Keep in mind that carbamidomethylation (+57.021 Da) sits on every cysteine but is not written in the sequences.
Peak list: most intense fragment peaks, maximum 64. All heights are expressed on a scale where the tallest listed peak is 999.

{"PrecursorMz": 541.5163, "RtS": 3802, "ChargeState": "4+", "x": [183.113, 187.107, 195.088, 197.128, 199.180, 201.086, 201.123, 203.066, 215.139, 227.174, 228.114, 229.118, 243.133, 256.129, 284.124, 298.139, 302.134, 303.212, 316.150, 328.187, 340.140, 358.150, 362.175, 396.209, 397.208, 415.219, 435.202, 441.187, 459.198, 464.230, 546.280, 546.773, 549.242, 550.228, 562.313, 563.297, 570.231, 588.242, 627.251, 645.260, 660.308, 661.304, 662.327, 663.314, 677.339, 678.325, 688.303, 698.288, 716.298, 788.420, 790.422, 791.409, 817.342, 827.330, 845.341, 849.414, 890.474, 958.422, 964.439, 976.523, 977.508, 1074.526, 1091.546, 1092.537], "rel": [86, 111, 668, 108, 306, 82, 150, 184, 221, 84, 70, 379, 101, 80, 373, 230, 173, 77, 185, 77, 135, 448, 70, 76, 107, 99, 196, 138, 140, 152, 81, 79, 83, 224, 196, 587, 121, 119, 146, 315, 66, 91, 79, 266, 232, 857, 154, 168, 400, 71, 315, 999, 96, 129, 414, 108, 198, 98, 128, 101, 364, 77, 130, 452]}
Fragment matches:
| m/z | ion |
|---|---|
| 464.230 | y3 |
| 563.297 | y4 |
| 678.325 | y5 |
| 791.409 | y6 |
| 396.209 | y6^2 |
| 890.474 | y7 |
| 977.508 | y8 |
| 1092.537 | y9 |
| 546.773 | y9^2 |
| 195.088 | b2 |
| 358.150 | b3 |
| 459.198 | b4 |
| 588.242 | b5 |
| 645.260 | b6 |
| 716.298 | b7 |
| 845.341 | b8 |
| 958.422 | b9 |
| 660.308 | y5-H2O |
| 661.304 | y5-NH3 |
| 1074.526 | y9-H2O |
| 340.140 | b3-H2O |
| 441.187 | b4-H2O |
| 570.231 | b5-H2O |
| 627.251 | b6-H2O |
| 698.288 | b7-H2O |
| 827.330 | b8-H2O |
| 688.303 | a7 |
| 817.342 | a8 |
| 187.107 | int. SV |
| 199.180 | int. LI-CO |
| 201.086 | int. AE |
| 201.123 | int. ID-CO |
| 203.066 | int. DS |
| 215.139 | int. EL-CO |
| 227.174 | int. LI |
| 229.118 | int. ID |
| 243.133 | int. EL |
| 284.124 | int. DSV-H2O |
| 298.139 | int. IDS-H2O |
| 302.134 | int. DSV |
| 316.150 | int. IDS |
| 328.187 | int. VLD |
| 415.219 | int. IDSV |
Proposed peptides:
1. GHYTEGAELIDSVLDVCR[+0.9840]K | leaning
Observed mass: 2162.036 Da

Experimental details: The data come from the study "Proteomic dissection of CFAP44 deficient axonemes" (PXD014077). The sample was obtained from Leishmania mexicana MHOM/GT/2001/U1103. Recorded for this sample: strain: MHOM/GT/2001/U1103 Cas9 T7; material: flagellar skeletons (axonemes) of promastigotes; genotype: parental (Cas9 T7); extract: detergent- and salt-insoluble flagellar skeleton fraction. The proteins had been digested by trypsin. Spectra were acquired by HCD fragmentation; the instrument was Q Exactive.